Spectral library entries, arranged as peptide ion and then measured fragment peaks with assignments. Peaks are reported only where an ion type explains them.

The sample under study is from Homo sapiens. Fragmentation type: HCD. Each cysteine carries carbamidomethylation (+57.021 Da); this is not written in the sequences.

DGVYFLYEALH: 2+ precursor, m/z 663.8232
110.0721 ; intensité 309 [immonium H]
120.0815 ; intensité 221 [immonium F]
136.0763 ; intensité 851 [immonium Y]
145.0614 ; intensité 81 [a2+]
156.0774 ; intensité 999 [y1+]
173.0564 ; intensité 321 [b2+]
233.1655 ; intensité 68 [FL-CO internal]
235.1445 ; intensité 78 [VY-CO internal]
244.1301 ; intensité 543 [a3+]
249.1607 ; intensité 105 [LY-CO internal]
251.1509 ; intensité 91 [y2-H2O+]
261.1606 ; intensité 68 [FL internal]
263.1388 ; intensité 42 [VY internal]
265.1184 ; intensité 49 [YE-CO internal]
269.1617 ; intensité 316 [y2+]
272.1250 ; intensité 977 [b3+]
275.1035 ; intensité 123 [YE-H2O internal]
277.1558 ; intensité 118 [LY internal]
283.1452 ; intensité 577 [YF-CO internal]
293.1143 ; intensité 199 [YE internal]
311.1400 ; intensité 300 [YF internal]
314.1726 ; intensité 52 [EAL internal]
320.1620 ; intensité 52 [GVY internal]
340.1990 ; intensité 261 [y3+]
364.1515 ; intensité 392 [YEA internal]
406.1986 ; intensité 75 [LYE internal]
407.1961 ; intensité 42 [a4+]
424.2244 ; intensité 102 [YFL internal]
435.1904 ; intensité 82 [b4+]
451.2328 ; intensité 122 [y4-H2O+]
469.2425 ; intensité 167 [y4+]
477.2369 ; intensité 217 [LYEA internal]
614.2965 ; intensité 39 [y5-H2O+]
632.3064 ; intensité 416 [y5+]
727.3837 ; intensité 51 [y6-H2O+]
745.3907 ; intensité 371 [y6+]
892.4600 ; intensité 232 [y7+]
1055.5245 ; intensité 151 [y8+]
Chance of being right: 99%